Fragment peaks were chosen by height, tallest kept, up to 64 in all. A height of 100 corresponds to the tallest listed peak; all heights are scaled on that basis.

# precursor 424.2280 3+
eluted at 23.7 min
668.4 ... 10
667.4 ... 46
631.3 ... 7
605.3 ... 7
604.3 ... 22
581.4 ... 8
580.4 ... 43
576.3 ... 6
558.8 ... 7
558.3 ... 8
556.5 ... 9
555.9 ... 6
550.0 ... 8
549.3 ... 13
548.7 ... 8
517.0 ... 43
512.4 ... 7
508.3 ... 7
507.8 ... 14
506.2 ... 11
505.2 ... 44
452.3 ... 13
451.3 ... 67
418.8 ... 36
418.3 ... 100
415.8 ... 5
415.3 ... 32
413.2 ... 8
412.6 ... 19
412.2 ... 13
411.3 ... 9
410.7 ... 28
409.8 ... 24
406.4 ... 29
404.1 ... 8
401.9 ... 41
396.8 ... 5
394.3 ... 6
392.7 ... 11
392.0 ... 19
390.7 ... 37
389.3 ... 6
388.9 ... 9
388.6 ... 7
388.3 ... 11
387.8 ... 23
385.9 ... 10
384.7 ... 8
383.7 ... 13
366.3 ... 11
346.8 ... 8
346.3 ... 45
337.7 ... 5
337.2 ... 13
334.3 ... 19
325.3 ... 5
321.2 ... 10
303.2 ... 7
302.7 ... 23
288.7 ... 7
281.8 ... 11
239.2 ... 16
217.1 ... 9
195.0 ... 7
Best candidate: THEHVSEK[+304.2071]
Posterior probability: 98%
PTMs: a TMTpro tag on K8; Molecular formula: C48[13C]7H88N14[15N]2O18; Calculated monoisotopic mass: 1269.6638 Da; Error: -1.3 ppm; Matched intensity: 54%; Backbone bonds with an ion: 6 of 7; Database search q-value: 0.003; Source protein: Isoform 5 of Calpastatin (CAST, P20810-5); Protein positions: 23-30; Organism: Homo sapiens; Measured neutral mass: 1269.662 Da
Fragment assignments:
mz,ion
451.3,y1
580.4,y2
667.4,y3
383.7,y4^2
517.0,y6^2
390.7,y7^3
239.2,b2
505.2,b4
604.3,b5
302.7,b5^2
346.3,b6^2
410.7,b7^2
401.9,b7-18^2
418.3,precursor-18^3
506.2,b4 M+1
581.4,y2 M+1
605.3,b5 M+1
668.4,y3 M+1

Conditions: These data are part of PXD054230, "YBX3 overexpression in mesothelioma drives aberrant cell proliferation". The sample was sourced from Homo sapiens. The enzyme used for digestion was trypsin. Note that the data were acquired on Orbitrap Fusion Lumos with CID fragmentation. Fragment masses are of low resolution, good to about 0.5 m/z.